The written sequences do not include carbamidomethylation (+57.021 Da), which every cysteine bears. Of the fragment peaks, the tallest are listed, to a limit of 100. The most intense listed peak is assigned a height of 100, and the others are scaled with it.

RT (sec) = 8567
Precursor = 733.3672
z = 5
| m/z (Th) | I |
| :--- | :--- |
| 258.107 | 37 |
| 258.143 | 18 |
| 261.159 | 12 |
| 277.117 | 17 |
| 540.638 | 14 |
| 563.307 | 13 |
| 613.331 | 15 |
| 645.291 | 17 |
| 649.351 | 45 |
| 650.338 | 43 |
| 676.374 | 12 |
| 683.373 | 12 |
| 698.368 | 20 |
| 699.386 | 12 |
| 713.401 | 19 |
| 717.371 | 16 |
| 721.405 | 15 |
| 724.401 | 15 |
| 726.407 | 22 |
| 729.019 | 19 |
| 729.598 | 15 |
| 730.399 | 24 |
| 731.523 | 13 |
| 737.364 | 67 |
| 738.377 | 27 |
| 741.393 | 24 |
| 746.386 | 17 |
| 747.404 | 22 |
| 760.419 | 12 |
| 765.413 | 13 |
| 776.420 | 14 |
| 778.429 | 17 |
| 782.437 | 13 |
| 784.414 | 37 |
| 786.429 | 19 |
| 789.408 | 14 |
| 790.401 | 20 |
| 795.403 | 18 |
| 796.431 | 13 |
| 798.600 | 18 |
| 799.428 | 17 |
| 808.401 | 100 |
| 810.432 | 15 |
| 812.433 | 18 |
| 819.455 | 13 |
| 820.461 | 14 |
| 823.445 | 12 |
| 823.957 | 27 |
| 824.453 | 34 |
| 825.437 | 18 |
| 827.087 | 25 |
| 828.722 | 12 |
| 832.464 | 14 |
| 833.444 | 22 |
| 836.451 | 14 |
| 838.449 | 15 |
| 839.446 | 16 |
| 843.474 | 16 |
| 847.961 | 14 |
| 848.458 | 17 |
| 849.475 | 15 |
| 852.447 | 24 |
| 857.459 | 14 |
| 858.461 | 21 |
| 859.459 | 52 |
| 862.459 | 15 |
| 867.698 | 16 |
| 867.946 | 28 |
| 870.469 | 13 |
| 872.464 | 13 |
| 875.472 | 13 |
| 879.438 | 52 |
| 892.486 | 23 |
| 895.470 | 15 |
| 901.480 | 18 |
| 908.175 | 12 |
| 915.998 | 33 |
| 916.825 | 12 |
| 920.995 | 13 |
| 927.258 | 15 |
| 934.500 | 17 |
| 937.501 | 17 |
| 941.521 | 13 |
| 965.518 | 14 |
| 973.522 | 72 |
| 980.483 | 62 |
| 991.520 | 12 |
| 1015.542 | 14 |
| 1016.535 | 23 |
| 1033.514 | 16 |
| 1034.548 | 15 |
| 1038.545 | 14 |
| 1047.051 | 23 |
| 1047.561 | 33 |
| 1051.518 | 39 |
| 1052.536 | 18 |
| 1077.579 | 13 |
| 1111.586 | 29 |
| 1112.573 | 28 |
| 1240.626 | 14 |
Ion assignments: {"y8": 808.401, "b16²⁺": 973.522, "y7": 737.364, "y10": 980.483, "y9": 879.438, "b14²⁺": 859.459, "b16³⁺": 649.351, "y6": 650.338, "y11": 1051.518, "b13²⁺ 13C": 824.453, "b15²⁺": 915.998, "b17²⁺ 13C": 1047.561, "b18²⁺": 1111.586, "b13²⁺": 823.957, "b18³⁺": 741.393, "b17²⁺": 1047.051, "b6": 726.407, "y8-H2O": 790.401, "b17³⁺": 698.368, "y2-H2O": 258.143, "y11-H2O": 1033.514, "b5": 613.331, "b17-NH3²⁺": 1038.545, "y5": 563.307, "b12-H2O²⁺": 765.413}
Peptide: EIVRDIKEKLCYVALDFENEM[Oxidation]ATAASSSSLEK
Probability correct: 0.90
Formula: C157H256N40O56S2
Theoretical neutral mass: 3661.7855 Da
Cleavages seen: 15 of 31
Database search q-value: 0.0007
Stretches of unproven order: E1-D5, K7-V13, N19-M21, S28-K32

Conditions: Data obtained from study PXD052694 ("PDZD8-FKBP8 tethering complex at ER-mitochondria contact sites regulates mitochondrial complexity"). The origin of the sample is Mus musculus. Sample details: strain: Neuro2a; material: cells; genotype: Pdzd8-V5-TurboID knock-in; treatment: biotin; dose: 50 µM; time: 30 min; medium: DMEM complete; extract: streptavidin-enriched biotinylated peptides. For digestion, trypsin was used. Mass spectrometer used: Q Exactive.